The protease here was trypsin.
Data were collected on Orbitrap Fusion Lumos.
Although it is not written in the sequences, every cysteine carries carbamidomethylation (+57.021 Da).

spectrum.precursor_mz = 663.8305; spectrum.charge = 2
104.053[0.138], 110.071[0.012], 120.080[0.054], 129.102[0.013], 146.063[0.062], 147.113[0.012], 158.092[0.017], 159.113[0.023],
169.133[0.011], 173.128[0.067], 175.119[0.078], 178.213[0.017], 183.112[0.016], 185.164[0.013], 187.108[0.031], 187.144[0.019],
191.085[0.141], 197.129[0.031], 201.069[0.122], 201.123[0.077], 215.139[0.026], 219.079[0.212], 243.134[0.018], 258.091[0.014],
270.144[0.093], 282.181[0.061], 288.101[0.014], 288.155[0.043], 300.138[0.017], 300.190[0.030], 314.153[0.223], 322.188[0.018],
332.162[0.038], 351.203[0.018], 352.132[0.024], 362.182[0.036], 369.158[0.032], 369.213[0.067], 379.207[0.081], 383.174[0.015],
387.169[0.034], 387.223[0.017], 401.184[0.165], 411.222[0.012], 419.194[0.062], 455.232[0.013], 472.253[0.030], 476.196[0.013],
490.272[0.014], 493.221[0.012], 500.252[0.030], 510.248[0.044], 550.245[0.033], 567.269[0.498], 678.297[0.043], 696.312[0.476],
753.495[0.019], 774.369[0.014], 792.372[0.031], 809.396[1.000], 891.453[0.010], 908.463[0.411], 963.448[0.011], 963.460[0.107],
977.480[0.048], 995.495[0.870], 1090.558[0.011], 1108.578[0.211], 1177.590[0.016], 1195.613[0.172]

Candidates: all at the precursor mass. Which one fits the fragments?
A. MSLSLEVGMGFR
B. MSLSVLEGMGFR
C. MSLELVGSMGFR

Answer: B, MSLSVLEGMGFR.

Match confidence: 99%
Interpreted peaks: 175.119 y1, 322.188 y2, 379.207 y3, 510.248 y4, 567.269 y5, 696.312 y6, 809.396 y7, 908.463 y8, 995.495 y9, 1108.578 y10, 1195.613 y11, 219.079 b2, 332.162 b3, 419.194 b4, 158.092 y1-NH3, 362.182 y3-NH3, 493.221 y4-NH3, 550.245 y5-NH3, 678.297 y6-H2O, 792.372 y7-NH3, 977.480 y9-H2O, 1090.558 y10-H2O, 1177.590 y11-H2O, 201.069 b2-H2O, 314.153 b3-H2O, 401.184 b4-H2O, 500.252 b5-H2O, 191.085 a2, 159.113 SV-CO internal, 173.128 SL-CO internal, 183.112 SL-H2O internal, 187.108 SV internal, 201.123 SL internal, 215.139 LE-CO internal, 243.134 LE internal, 270.144 SLS-H2O internal, 282.181 LSV-H2O internal, 288.155 SLS internal, 300.190 LSV internal, 387.223 SLSV internal, 104.053 imm M, 120.080 imm F